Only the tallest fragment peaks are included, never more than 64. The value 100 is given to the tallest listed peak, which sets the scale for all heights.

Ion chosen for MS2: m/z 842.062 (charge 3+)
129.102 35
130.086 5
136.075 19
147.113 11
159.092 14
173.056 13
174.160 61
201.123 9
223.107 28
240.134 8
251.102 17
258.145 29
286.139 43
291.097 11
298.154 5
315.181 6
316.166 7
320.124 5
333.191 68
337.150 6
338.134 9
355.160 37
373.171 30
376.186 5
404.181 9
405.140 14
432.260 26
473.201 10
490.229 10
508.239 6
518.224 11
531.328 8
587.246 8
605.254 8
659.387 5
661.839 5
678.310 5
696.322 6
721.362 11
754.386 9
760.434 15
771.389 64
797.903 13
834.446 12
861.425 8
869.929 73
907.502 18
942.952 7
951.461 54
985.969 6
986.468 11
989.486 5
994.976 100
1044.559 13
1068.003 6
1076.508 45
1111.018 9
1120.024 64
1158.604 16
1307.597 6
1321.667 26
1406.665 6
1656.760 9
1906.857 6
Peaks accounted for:
ion	m/z
y1	147.11
y2	333.19
y3	432.26
y4	531.33
y5	659.39
y6	760.43
y7	907.50
y8	1044.56
y9	1158.60
y10	1321.67
y12^2	754.39
y13^2	797.90
y15^2	869.93
y16^2	951.46
y17^2	994.98
y18^2	1076.51
y19^2	1120.02
b2	173.06
b3	286.14
b4	373.17
y1-H2O	129.10
y1-NH3	130.09
y2-H2O	315.18
y2-NH3	316.17
y16-NH3^2	942.95
y17-H2O^2	985.97
y17-NH3^2	986.47
y18-NH3^2	1068.00
y19-H2O^2	1111.02
b4-H2O	355.16
b5-H2O	518.22
b6-H2O	605.25
a3	258.15
int. LS	201.12
int. SY-CO	223.11
int. SY	251.10
int. SYS-H2O	320.12
int. SYS	338.13
imm Y	136.08
imm W	159.09
Call: DGLSYSYGSSSVYNHFTQVVWK - 99%
Chemical formula: C116H162N28O36; Monoisotopic mass: 2523.1707 Da; Backbone bonds with an ion: 18 of 21; Species: Candida albicans; Neutral mass: 2523.164 Da; Residues the ladder does not order: D1-G2, G8-S9, S11-V12

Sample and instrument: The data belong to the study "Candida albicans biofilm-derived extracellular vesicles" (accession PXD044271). Derived from Candida albicans. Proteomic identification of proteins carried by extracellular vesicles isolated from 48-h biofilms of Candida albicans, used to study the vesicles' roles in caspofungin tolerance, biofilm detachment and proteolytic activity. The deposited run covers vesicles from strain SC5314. Sample details: strain: SC5314; material: biofilm-derived extracellular vesicles; medium: RPMI 1640 with HEPES; time: 48 h biofilm growth. The sample was digested using trypsin. The instrument used was Q Exactive HF.